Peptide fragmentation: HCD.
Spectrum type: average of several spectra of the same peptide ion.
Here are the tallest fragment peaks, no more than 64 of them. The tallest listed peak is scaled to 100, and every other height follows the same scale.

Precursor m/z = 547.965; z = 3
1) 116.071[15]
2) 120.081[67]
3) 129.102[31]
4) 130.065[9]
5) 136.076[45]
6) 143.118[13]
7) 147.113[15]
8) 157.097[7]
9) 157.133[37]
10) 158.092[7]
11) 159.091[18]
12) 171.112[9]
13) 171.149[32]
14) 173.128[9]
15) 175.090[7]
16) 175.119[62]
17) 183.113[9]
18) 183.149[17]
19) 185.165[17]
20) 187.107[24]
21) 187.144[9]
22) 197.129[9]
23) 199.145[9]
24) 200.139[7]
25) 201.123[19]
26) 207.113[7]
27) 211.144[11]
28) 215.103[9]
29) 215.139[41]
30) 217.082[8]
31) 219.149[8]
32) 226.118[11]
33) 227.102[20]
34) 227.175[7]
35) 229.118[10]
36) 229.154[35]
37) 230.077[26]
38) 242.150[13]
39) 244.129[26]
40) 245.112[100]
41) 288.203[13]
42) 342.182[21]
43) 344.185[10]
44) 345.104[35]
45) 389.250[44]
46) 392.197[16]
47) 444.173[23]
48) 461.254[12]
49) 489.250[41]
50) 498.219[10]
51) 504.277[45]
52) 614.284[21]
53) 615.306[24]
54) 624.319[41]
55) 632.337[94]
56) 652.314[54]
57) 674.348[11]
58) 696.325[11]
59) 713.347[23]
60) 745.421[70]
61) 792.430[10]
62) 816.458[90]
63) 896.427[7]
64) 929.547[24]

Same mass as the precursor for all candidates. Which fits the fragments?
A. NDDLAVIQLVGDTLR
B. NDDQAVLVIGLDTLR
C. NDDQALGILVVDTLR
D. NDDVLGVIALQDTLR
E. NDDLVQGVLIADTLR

Result: D, NDDVLGVIALQDTLR. How many b and y ions match? 6 for A, 6 for B, 6 for C, 13 for D and 6 for E.

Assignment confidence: 99%
Assignments: 129.102 (int(GV-CO)) | 143.118 (int(LG-CO)) | 157.097 (int(GV)) | 158.092 (y1-NH3) | 171.112 (int(LG)) | 175.119 (y1) | 187.107 (int(DV-CO)) | 187.144 (int(TL-CO)) | 197.129 (int(TL-H2O)) | 215.103 (int(DV)) | 215.139 (int(TL)) | 217.082 (int(DT)) | 230.077 (b2) | 242.150 (int(LQ)) | 244.129 (y4-NH3++) | 288.203 (y2) | 345.104 (b3) | 389.250 (y3) | 444.173 (b4) | 504.277 (y4) | 614.284 (b6) | 615.306 (y5-NH3) | 632.337 (y5) | 696.325 (b7-NH3) | 713.347 (b7) | 745.421 (y6) | 816.458 (y7) | 929.547 (y8)